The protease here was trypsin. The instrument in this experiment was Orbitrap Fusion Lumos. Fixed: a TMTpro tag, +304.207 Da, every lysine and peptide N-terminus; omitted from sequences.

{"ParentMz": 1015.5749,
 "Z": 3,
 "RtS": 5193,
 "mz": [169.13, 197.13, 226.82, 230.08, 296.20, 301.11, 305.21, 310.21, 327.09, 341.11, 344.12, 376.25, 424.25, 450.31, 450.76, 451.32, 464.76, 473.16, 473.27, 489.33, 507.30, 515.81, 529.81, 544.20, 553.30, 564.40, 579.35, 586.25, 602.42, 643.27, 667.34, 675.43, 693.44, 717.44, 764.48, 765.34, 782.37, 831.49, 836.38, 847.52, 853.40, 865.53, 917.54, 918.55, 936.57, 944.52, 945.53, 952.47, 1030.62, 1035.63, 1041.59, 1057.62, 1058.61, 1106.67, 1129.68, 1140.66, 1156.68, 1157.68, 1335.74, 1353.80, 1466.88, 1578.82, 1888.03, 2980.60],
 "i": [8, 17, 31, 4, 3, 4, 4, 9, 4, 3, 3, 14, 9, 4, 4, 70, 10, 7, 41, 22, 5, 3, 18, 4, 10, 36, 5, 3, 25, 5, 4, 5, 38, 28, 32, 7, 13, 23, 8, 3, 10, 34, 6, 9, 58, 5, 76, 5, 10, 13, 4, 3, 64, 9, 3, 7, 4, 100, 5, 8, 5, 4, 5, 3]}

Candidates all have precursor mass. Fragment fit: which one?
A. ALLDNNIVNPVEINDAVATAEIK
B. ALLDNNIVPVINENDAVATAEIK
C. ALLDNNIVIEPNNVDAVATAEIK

B, sequence ALLDNNIVPVINENDAVATAEIK.

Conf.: 99%
What each peak is: internal VP-CO (169.13) | internal VP (197.13) | internal DN (230.08) | internal VPV (296.20) | internal NDA (301.11) | cleaved tag (305.21) | internal IVP (310.21) | internal DNN (344.12) | b1 (376.25) | internal NIVP (424.25) | y1 (451.32) | internal NEND (473.16) | b2 (489.33) | internal PVINE (553.30) | y2 (564.40) | b3 (602.42) | internal PVINEN (667.34) | y3-H2O (675.43) | y3 (693.44) | b4 (717.44) | y4 (764.48) | b5 (831.49) | y5-H2O (847.52) | y5 (865.53) | a6 (917.54) | y6-H2O (918.55) | y6 (936.57) | y15++ (944.52) | b6 (945.53) | a7 (1030.62) | y7 (1035.63) | b7-NH3 (1041.59) | b7 (1058.61) | y8 (1106.67) | a8 (1129.68) | b8-NH3 (1140.66) | b8 (1157.68) | y10 (1335.74) | b10 (1353.80) | b11 (1466.88) | y12 (1578.82) | y15 (1888.03)